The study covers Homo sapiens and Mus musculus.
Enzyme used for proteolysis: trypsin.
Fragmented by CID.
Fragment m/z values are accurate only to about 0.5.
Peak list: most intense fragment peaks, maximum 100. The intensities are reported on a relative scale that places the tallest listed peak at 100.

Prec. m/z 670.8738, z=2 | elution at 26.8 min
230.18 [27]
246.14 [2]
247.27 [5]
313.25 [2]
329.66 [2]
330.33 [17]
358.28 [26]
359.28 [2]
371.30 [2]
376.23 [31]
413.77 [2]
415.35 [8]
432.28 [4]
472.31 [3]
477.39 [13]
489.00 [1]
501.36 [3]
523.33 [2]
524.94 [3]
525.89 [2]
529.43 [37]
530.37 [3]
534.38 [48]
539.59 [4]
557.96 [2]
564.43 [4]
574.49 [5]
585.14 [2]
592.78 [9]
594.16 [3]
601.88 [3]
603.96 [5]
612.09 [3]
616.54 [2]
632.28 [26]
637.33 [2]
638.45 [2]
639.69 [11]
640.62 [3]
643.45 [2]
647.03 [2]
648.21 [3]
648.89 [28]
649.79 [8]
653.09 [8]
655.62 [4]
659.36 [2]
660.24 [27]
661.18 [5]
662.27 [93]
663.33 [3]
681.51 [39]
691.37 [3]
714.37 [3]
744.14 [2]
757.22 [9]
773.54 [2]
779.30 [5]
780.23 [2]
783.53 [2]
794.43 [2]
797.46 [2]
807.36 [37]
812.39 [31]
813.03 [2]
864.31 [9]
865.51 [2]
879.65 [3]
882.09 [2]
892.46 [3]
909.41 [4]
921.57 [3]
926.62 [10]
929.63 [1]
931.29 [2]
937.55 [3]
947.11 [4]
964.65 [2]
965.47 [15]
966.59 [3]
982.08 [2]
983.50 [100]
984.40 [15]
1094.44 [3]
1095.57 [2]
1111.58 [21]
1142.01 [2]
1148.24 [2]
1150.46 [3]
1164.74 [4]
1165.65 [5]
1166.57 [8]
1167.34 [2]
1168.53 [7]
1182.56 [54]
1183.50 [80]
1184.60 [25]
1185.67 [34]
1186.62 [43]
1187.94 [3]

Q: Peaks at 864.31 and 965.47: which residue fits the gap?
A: Measured gap 101.16 versus residue mass 101.05: a match to threonine (T).

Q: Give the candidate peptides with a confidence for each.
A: (tmt)-QGNMFGTK(tmt)
Reliability: 99%

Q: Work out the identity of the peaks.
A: 983.50 is y7; 662.27 is prec-H2O^2; 534.38 is y3; 681.51 is y4; 529.43 is b3; 807.36 is b5; 376.23 is y1; 812.39 is y5; 660.24 is b4; 632.28 is a4; 358.28 is b1; 330.33 is a1; 965.47 is b7; 984.40 is y7 isotope; 477.39 is y2; 926.62 is y6; 864.31 is b6; 415.35 is b2; 661.18 is b4 isotope; 909.41 is y6-NH3; 501.36 is a3; 530.37 is b3 isotope; 643.45 is b4-NH3; 794.43 is y5-H2O; 865.51 is b6 isotope

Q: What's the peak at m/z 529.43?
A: The ion at m/z 529.43 is b3, corresponding to the first 3 residues (QGN), charge 1+.

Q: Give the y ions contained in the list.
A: y1, y2, y3, y4, y5, y6 and y7.

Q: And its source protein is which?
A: 55 kDa erythrocyte membrane protein (MPP1, Q00013, Homo sapiens), residues 355 to 362; the same sequence is also encoded elsewhere (other genes: 1).